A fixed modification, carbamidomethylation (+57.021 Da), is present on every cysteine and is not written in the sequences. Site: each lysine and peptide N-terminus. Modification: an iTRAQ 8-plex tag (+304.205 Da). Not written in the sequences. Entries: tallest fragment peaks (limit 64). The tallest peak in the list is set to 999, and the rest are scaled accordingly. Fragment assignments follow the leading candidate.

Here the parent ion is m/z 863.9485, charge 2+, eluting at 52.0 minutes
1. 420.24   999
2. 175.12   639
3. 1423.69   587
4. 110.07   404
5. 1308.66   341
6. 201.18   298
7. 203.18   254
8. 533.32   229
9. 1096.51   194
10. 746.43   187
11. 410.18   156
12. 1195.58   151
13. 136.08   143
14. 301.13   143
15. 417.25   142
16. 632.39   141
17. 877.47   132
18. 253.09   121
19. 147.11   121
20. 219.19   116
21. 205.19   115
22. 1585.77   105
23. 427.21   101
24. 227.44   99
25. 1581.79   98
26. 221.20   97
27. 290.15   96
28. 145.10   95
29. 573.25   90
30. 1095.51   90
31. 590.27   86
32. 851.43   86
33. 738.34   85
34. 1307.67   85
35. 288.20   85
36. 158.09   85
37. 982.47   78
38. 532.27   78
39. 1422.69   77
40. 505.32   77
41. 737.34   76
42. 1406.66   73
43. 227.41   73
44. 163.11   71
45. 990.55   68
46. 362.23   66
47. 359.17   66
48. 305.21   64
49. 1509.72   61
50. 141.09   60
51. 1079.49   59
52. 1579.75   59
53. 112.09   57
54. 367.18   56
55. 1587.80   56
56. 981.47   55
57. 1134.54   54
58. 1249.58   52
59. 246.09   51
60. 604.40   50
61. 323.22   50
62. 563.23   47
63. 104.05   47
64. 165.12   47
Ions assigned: 175.12 (y1 +R); 290.15 (y2 +D); 427.21 (y3 +H); 590.27 (y4 +Y); 737.34 (y5 +F); 981.47 (y7 +ML); 1095.51 (y8 +N); 1307.67 (y10 +LV); 420.24 (b1 +D); 533.32 (b2 +L); 632.39 (b3 +V); 746.43 (b4 +N); 877.47 (b5 +M); 990.55 (b6 +L); 158.09 (y1-NH3); 410.18 (y3-NH3); 573.25 (y4-NH3); 505.32 (a2); 604.40 (a3); 246.09 (internal-NM); 253.09 (internal-HD); 301.13 (internal-YH); 359.17 (internal-NML); 563.23 (internal-FYHD); 104.05 (M immonium); 110.07 (H immonium); 112.09 (R-NH3 immonium); 136.08 (Y immonium)
Top hit: DLVNMLFYHDR - 0.99
Modified residues: only the fixed ones | Chemical formula: C71[13C]7H119N20[15N]O21S | Monoisotopic mass: 1725.8815 Da | Precursor error: +0.5 ppm | Intensity explained: 52% | Cleavages seen: 10 of 10 | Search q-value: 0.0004 | Precursor neutral mass: 1725.882 Da | Order not shown by the fragments: none

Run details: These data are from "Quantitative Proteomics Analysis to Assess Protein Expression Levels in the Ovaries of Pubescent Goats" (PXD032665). Sample from Capra hircus. Conditions of this sample: strain: Anhui white goat; material: ovary; itraq mix: prepubertal and pubertal ovaries. For digestion, trypsin was used. Instrument = Q Exactive HF.